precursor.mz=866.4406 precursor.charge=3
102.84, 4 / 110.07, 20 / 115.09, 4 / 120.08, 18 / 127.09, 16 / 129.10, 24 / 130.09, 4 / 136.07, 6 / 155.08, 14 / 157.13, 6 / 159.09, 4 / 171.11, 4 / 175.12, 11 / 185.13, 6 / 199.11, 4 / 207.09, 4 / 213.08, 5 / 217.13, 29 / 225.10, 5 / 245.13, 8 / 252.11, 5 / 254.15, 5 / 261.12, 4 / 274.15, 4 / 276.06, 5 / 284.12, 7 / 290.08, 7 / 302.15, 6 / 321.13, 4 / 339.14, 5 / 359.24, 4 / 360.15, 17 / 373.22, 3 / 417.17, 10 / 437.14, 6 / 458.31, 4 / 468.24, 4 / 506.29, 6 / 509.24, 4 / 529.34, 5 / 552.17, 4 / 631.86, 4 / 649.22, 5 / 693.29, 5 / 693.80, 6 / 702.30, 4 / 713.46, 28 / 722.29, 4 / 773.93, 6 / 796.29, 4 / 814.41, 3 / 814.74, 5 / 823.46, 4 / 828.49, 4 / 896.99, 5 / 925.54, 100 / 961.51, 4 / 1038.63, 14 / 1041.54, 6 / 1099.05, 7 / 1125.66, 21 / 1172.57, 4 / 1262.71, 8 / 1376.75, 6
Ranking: {"VGPFDC[Carbamidomethyl]EFVAVNHSIPDALAVAIR": "very high, 99%"}
Mods: carbamidomethylation on C6; Formula: C117H181N31O34S; Monoisotopic mass: 2596.3108 Da; Bond coverage: 19 of 23; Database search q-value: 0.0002; Organism: Streptomyces coelicolor
Peak annotations: 175.12: y1 | 359.24: y3 | 458.31: y4 | 529.34: y5 | 713.46: y7 | 828.49: y8 | 925.54: y9 | 1038.63: y10 | 1125.66: y11 | 1262.71: y12 | 631.86: y12 2+ | 1376.75: y13 | 773.93: y15 2+ | 823.46: y16 2+ | 896.99: y17 2+ | 961.51: y18 2+ | 1041.54: y19 2+ | 1099.05: y20 2+ | 1172.57: y21 2+ | 814.41: y22 3+ | 254.15: b3 | 129.10: a2 | 127.09: internal-GP-CO | 155.08: internal-GP | 157.13: internal-AL-CO | 171.11: internal-VA | 185.13: internal-AL | 207.09: internal-HS-H2O | 213.08: internal-PD | 217.13: internal-PF-CO | 225.10: internal-HS | 245.13: internal-PF | 252.11: internal-NH | 276.06: internal-DC[Carbamidomethyl] | 284.12: internal-PDA | 290.08: internal-C[Carbamidomethyl]E | 302.15: internal-GPF | 321.13: internal-NHS-H2O | 339.14: internal-NHS | 360.15: internal-PFD | 417.17: internal-GPFD | 437.14: internal-C[Carbamidomethyl]EF | 468.24: internal-PDALA | 552.17: internal-FDC[Carbamidomethyl]E | 649.22: internal-PFDC[Carbamidomethyl]E | 796.29: internal-PFDC[Carbamidomethyl]EF | 110.07: imm H | 120.08: imm F

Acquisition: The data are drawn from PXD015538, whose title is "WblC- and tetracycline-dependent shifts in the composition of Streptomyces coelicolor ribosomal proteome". Organism: Streptomyces coelicolor A3(2). Conditions of this sample: strain: A3(2); material: 70S ribosome fraction; genotype: wild type; treatment: untreated. Digestion was done with trypsin. Mass spectrometer Q Exactive, fragmentation HCD.